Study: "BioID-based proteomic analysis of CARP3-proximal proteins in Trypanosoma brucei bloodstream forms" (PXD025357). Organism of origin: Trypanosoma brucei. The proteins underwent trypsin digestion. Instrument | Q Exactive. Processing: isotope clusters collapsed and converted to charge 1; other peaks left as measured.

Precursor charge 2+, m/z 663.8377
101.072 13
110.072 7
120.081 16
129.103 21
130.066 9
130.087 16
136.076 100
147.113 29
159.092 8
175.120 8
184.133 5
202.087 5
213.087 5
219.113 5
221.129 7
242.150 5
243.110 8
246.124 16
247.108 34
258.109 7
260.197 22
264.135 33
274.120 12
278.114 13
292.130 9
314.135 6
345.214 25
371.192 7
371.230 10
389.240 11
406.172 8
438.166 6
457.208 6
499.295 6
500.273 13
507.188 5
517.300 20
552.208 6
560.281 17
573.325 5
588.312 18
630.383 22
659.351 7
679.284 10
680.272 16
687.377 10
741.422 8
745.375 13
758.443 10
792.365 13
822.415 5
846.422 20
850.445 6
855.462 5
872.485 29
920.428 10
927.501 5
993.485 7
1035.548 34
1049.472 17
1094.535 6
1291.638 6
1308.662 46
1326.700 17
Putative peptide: QYYNQIQELK
Confidence: confident, 99%
PTMs: none
Chemical formula: C60H91N15O19
Monoisotopic mass: 1325.6616 Da
Precursor error: -0.5 ppm
Matched intensity: 60%
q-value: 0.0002
Protein: Kinesin-like protein (Tb10.61.1750, Q388B7)
Measured neutral mass: 1325.661 Da
Annotation: 101.072: a1, 129.103: y1-H2O, 130.087: y1-NH3, 136.076: immonium Y, 147.113: y1, 242.150: internal QI, 243.110: internal NQ, 258.109: internal QE, 260.197: y2, 264.135: a2, 274.120: b2-H2O, 278.114: internal YN, 292.130: b2, 371.192: internal IQE, 371.230: y3-H2O, 389.240: y3, 406.172: internal YNQ, 438.166: b3-NH3, 500.273: y4-NH3, 517.300: y4, 552.208: b4-NH3, 630.383: y5, 679.284: b5-H2O, 680.272: b5-NH3, 741.422: y6-NH3, 758.443: y6, 792.365: b6-H2O, 855.462: y7-NH3, 872.485: y7, 920.428: b7-H2O, 1035.548: y8, 1049.472: b8-H2O